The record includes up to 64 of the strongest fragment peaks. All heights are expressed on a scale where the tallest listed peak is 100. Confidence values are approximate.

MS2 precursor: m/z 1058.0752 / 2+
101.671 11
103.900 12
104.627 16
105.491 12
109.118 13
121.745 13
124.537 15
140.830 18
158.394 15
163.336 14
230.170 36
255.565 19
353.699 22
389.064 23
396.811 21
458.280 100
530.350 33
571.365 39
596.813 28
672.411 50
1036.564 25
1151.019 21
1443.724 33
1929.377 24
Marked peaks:
mz,ion
530.350,y3
1443.724,y13
458.280,b2
571.365,b3
672.411,b4
230.170,cleaved tag
Matches:
1) [TMT6plex]-LDITPNSGTTGNNAGPK[TMT6plex] (fairly high, 90%)
Mods: a TMT 6/10/11-plex tag on the N-terminus and a TMT 6/10/11-plex tag on K17; Chemical formula: C84[13C]8H153N23[15N]2O31; Calculated mass: 2114.1373 Da; Error: -0.7 ppm; Explained intensity: 48%; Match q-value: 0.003; Neutral mass: 2114.136 Da; Residues whose order the peaks leave open: L1-D2, P5-A14, G15-K17

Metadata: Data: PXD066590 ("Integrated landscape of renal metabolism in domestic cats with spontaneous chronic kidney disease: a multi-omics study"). The origin of the sample is Felis catus. Conditions of this sample: material: kidney cortex. Proteolysis: trypsin. What were the spectra measured on? Orbitrap Fusion Lumos.